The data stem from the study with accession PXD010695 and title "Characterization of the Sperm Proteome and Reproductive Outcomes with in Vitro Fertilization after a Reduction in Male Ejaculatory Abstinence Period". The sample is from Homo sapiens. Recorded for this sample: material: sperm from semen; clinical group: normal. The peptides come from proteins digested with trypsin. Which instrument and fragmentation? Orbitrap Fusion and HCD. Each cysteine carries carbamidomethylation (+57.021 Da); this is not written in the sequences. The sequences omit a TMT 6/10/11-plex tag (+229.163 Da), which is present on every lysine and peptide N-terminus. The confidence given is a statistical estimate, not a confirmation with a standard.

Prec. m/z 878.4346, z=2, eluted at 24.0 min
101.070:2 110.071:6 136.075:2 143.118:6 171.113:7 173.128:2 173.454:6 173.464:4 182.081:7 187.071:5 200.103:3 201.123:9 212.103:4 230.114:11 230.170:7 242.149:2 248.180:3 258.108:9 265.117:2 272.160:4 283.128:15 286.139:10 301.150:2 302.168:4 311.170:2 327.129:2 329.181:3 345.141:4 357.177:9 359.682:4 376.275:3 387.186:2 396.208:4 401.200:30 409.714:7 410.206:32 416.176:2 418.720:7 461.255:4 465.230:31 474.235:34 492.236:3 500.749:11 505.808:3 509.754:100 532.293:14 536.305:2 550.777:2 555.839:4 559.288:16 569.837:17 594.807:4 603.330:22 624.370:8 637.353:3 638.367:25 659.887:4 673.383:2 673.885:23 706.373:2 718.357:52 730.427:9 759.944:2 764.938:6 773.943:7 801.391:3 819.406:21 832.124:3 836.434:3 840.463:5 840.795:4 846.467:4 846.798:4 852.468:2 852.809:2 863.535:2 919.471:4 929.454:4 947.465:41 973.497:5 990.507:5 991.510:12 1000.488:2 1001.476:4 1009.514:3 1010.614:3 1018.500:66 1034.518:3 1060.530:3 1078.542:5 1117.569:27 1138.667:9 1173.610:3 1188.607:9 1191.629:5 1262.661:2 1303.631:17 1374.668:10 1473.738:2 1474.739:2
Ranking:
  SGSAADTQAVADAVTY - 0.99
Modified residues: only the fixed ones | Elemental formula: C71[13C]4H119N18[15N]O29 | Matched intensity: 43% | Bonds covered: 13 of 15 | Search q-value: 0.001 | Protein's organism: Homo sapiens | Precursor neutral mass: 1754.855 Da | Order not shown by the fragments: S1-S3
Annotation: 1018.500 -> b9 | 718.357 -> b6 | 947.465 -> b8 | 1117.569 -> b10 | 603.330 -> b5 | 819.406 -> b7 | 1303.631 -> b12 | 283.128 -> y2 | 532.293 -> b4 | 230.114 -> int(SAA) | 1374.668 -> b13 | 286.139 -> int(VAD) | 357.177 -> int(AVAD) | 258.108 -> int(AAD) | 1188.607 -> b11 | 230.170 -> intact tag | 182.081 -> y1 | 990.507 -> a9 | 929.454 -> b8-H2O | 919.471 -> a8 | 272.160 -> int(AVT) | 345.141 -> int(DTQ) | 461.255 -> b3 | 212.103 -> int(SAA-H2O) | 1001.476 -> b9-NH3 | 801.391 -> b7-H2O | 301.150 -> int(TQA) | 101.070 -> imm Q | 242.149 -> int(AVA) | 1000.488 -> b9-H2O | 327.129 -> int(DTQ-H2O) | 387.186 -> int(DAVT) | 136.075 -> imm Y | 265.117 -> y2-H2O | 416.176 -> int(ADTQ) | 1474.739 -> b14 M+1 | 1473.738 -> b14